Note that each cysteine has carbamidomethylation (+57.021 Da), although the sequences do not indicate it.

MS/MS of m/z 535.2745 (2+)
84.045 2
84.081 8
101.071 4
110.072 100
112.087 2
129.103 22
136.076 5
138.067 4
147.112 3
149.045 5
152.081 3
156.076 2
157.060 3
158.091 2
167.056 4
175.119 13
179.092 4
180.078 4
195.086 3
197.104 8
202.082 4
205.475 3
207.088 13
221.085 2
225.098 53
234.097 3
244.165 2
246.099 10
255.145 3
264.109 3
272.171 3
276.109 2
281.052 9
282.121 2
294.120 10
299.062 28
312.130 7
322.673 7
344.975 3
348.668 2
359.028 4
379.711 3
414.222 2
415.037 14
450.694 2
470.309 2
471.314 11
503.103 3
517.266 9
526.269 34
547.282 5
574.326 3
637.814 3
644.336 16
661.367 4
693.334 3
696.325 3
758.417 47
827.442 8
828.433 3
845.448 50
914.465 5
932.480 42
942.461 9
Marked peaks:
imm(H): 110.072
imm(R-NH3): 112.087
y1-NH3: 158.091
y1: 175.119
a2: 197.104
b2-H2O: 207.088
b2: 225.098
b3-H2O: 294.120
b3: 312.130
y7-NH3++: 322.673
y8++: 379.711
y9-H2O++: 414.222
precursor-H2O++: 526.269
y6: 574.326
y7-NH3: 644.336
y7: 661.367
y8: 758.417
y9-H2O: 827.442
y9: 845.448
y10-H2O: 914.465
y10: 932.480
Match: HSSPSGTVAAR
Reliability: near certain
PTMs: none
Backbone bonds with an ion: 6 of 10
Protein match: Adenomatous polyposis coli protein (APC, P25054)

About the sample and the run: Sampled organism(s): Homo sapiens. Sample conditions: material: anti-Flag immunoprecipitate from whole-cell lysate; extract: Flag affinity pull-down, SDS-PAGE gel bands. Cleavage enzyme: trypsin. Instrument used: Q Exactive HF. Fragmentation used: HCD.